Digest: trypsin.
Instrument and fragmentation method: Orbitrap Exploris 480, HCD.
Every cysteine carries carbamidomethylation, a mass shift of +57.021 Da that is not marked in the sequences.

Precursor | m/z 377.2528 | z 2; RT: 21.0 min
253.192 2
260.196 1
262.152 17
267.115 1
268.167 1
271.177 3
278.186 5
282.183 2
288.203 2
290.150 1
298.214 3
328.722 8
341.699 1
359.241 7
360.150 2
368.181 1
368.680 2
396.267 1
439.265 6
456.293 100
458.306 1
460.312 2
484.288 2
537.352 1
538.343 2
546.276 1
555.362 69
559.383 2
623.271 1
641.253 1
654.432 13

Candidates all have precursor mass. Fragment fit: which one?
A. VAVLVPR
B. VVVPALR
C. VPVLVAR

B.

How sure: 99%
Interpreted peaks: y4 456.293 | y5 555.362 | y6 654.432 | y3 359.241 | y4-NH3 439.265 | y5^2+ 278.186 | b3 298.214 | y2-NH3 271.177 | y2 288.203 | int PAL 282.183 | int VPA 268.167